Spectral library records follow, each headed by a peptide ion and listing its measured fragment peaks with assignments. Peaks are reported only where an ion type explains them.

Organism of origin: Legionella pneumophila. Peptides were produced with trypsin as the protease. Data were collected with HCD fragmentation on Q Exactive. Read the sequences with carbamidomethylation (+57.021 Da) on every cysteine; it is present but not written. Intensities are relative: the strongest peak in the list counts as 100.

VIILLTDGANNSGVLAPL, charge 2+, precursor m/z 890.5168
BEGIN PEAKS
141.102 <1> "internal AP-CO"
169.097 <4> "internal AP"
185.165 <3> "a2"
199.180 <1> "internal II-CO"
213.160 <8> "b2"
227.175 <2> "internal II"
229.155 <100> "y2"
300.191 <7> "y3"
326.244 <10> "b3"
340.259 <2> "internal IIL"
411.333 <2> "a4"
439.328 <9> "b4"
453.343 <1> "internal IILL"
552.412 <4> "b5"
635.449 <2> "b6-H2O"
653.460 <1> "b6"
825.507 <1> "b8"
896.544 <1> "b9"
1124.626 <1> "b11"
1211.660 <1> "b12"
1250.673 <2> "b13-H2O"
1268.684 <2> "b13"
1350.730 <1> "b14-NH3"
END PEAKS
Confidence in the match: 0.99

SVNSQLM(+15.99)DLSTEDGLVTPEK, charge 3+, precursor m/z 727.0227
BEGIN PEAKS
101.072 <15> "imm(Q)"
102.056 <11> "imm(E)"
129.103 <13> "y1-H2O"
147.113 <16> "y1"
159.113 <81> "a2"
187.108 <37> "b2"
199.108 <7> "internal TP"
201.124 <16> "internal LS"
202.083 <7> "internal NS"
216.099 <8> "internal SQ"
227.103 <15> "internal PE"
231.098 <9> "internal TE"
242.151 <7> "internal QL"
258.145 <10> "y2-H2O"
263.070 <10> "internal M(+15.99)D"
276.156 <10> "y2"
286.140 <8> "internal DGL"
301.151 <13> "b3"
330.141 <14> "internal NSQ"
355.198 <7> "y3-H2O"
373.209 <100> "y3"
376.154 <21> "internal LM(+15.99)D"
456.246 <9> "y4-H2O"
474.257 <68> "y4"
498.233 <8> "b5-H2O"
516.244 <7> "b5"
573.326 <31> "y5"
629.327 <9> "b6"
686.410 <8> "y6"
743.432 <30> "y7"
858.459 <42> "y8"
891.389 <15> "b8"
987.502 <18> "y9"
1088.550 <15> "y10"
1175.583 <22> "y11"
END PEAKS
Confidence in the match: 0.99

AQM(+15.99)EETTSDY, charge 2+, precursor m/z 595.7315
BEGIN PEAKS
101.071 <5> "imm(Q)"
136.076 <62> "imm(Y)"
182.081 <100> "y1"
183.076 <7> "b2-NH3"
200.103 <19> "b2"
279.097 <9> "y2-H2O"
286.103 <9> "internal TSD-H2O"
297.108 <43> "y2"
304.113 <6> "internal TSD"
347.138 <10> "b3"
384.140 <7> "y3"
388.117 <9> "internal M(+15.99)EE-H2O"
406.127 <22> "internal M(+15.99)EE"
476.181 <11> "b4"
507.175 <6> "internal M(+15.99)EET"
605.224 <13> "b5"
688.260 <9> "b6-H2O"
706.271 <7> "b6"
END PEAKS
Confidence in the match: 0.99

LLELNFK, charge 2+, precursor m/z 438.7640
BEGIN PEAKS
120.081 <23> "imm(F)"
129.103 <33> "y1-H2O"
130.087 <5> "y1-NH3"
147.113 <9> "y1"
199.181 <100> "a2"
227.176 <28> "b2"
294.182 <20> "y2"
339.167 <10> "internal ELN-H2O"
357.177 <10> "internal ELN"
391.198 <9> "y3-NH3"
408.225 <18> "y3"
521.310 <25> "y4"
632.342 <22> "y5-H2O"
650.352 <94> "y5"
763.437 <40> "y6"
END PEAKS
Confidence in the match: 0.99

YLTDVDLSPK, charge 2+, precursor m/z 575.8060
BEGIN PEAKS
129.103 <8> "y1-H2O"
130.087 <3> "y1-NH3"
136.076 <100> "imm(Y)"
147.113 <7> "y1"
187.145 <2> "internal LT-CO"
197.129 <3> "internal LT-H2O"
201.124 <2> "internal LS"
215.139 <4> "internal LT"
217.082 <3> "internal TD"
226.155 <4> "y2-H2O"
229.119 <2> "internal DL"
244.166 <28> "y2"
249.160 <83> "a2"
277.155 <19> "b2"
316.151 <3> "internal TDV"
331.198 <14> "y3"
378.203 <2> "b3"
426.271 <3> "y4-H2O"
431.178 <4> "internal TDVD"
444.282 <9> "y4"
485.268 <3> "y9-H2O++"
559.310 <7> "y5"
658.378 <13> "y6"
773.406 <12> "y7"
856.442 <5> "y8-H2O"
874.453 <60> "y8"
969.527 <3> "y9-H2O"
987.537 <7> "y9"
END PEAKS
Confidence in the match: 0.99